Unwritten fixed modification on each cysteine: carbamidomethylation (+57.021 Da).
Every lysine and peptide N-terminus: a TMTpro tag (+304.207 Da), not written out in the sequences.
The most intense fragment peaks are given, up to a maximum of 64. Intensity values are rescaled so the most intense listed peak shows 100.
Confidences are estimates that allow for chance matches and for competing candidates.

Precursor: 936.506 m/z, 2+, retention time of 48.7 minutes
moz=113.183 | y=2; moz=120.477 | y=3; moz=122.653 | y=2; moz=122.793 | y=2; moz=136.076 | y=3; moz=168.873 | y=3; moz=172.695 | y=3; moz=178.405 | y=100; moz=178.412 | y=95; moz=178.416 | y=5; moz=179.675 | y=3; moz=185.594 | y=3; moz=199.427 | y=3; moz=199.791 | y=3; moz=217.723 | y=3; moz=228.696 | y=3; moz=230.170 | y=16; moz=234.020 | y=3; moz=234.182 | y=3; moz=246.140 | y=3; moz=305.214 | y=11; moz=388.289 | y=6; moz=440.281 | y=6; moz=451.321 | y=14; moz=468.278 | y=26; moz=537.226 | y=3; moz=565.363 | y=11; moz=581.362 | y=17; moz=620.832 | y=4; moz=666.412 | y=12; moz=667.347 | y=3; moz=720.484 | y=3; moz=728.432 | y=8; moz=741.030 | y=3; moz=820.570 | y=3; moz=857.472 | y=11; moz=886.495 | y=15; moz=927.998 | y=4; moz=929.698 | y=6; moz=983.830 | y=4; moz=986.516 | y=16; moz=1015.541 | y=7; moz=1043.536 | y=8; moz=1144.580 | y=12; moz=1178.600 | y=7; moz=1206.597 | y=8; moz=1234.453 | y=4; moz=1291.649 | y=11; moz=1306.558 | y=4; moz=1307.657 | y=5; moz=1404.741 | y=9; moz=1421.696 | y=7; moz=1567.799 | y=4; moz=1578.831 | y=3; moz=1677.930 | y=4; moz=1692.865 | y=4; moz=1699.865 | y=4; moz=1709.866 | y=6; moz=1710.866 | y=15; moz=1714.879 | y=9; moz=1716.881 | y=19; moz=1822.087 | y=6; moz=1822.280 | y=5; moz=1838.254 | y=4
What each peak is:
immonium Y 136.08
whole tag 305.21
a_1 440.28
y_1 451.32
b_1 468.28
y_2 565.36
b_2 581.36
y_3 666.41
b_3 728.43
b_4 857.47
y_5 886.50
precursor-17^2 928.00
b_5 986.52
y_6 1015.54
b_6 1043.54
y_7 1144.58
a_7 1178.60
b_7 1206.60
y_8 1291.65
b_8 1307.66
y_9 1404.74
b_9 1421.70
Leading candidate: YLFEEGYTNK
How sure: firm, 99%
Other contenders: none
Formula: C75[13C]14H132N14[15N]4O25 | Calculated monoisotopic mass: 1870.9962 Da | Peptide ends: one end was not made by the enzyme | Stretches of unproven order: none

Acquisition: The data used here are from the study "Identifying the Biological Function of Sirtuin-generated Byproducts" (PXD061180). Sample: Homo sapiens. Experimental condition: strain: HCT116; material: cell lysate; extract: soluble fraction after 48-58 °C heat gradient; multiplexed treatments: water control, O-acetyl-ADP-ribose, ADP-ribose, nicotinamide, NAD, AMP (1 mM each). Digestion was done with trypsin. MS2 spectra: HCD, acquired on Orbitrap Fusion Lumos.